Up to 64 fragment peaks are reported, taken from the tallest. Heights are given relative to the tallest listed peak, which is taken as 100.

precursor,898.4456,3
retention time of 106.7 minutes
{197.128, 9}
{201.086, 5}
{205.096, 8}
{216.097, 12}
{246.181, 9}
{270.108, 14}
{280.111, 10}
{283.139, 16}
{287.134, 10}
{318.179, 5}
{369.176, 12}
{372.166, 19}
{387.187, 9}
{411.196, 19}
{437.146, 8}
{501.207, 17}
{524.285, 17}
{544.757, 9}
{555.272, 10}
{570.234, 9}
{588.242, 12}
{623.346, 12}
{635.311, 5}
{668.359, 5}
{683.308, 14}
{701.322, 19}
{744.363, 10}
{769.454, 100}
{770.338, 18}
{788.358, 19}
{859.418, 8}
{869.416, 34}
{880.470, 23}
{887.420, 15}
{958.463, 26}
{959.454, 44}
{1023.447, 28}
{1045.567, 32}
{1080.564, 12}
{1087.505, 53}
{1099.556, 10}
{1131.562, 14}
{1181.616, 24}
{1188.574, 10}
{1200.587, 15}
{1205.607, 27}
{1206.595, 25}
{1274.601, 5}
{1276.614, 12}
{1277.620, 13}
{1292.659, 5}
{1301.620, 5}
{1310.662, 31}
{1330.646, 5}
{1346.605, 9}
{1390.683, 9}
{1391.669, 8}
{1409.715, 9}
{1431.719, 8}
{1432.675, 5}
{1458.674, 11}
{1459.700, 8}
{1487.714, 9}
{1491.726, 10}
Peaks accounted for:
* 1023.447 = y(10)
* 1131.562 = y(22)^2
* 1188.574 = y(23)^2
* 205.096 = b(2)
* 318.179 = b(3)
* 701.322 = b(7)
* 788.358 = b(8)
* 887.420 = b(9)
* 959.454 = y(10)-64
* 1330.646 = y(13)-64
* 1099.556 = y(22)-64^2
* 683.308 = b(7)-18
* 770.338 = b(8)-18
* 869.416 = b(9)-18
* 1181.616 = b(12)-17
* 270.108 = PGD internal
* 555.272 = PGDSVV internal
Candidate peptides: {"GFINPGDSVVIVTGWKPGSGSTNTM(ox)R": "fairly high, 90%"}
Modified residues: oxidation on M25 | Calculated monoisotopic mass: 2692.3279 Da | Matched intensity: 29% | Bond coverage: 7 of 25 | Protein's organism: Mytilus edulis | Precursor neutral mass: 2692.315 Da

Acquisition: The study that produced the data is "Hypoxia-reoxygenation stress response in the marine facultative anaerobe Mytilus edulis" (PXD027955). The sample is from Mytilus edulis. Conditions of this sample: material: digestive gland mitochondria; extract: phosphoprotein enrichment; treatment: hypoxia-reoxygenation (10 min anoxia, 15 min reoxygenation). The protease used was trypsin. Acquisition instrument: Q Exactive.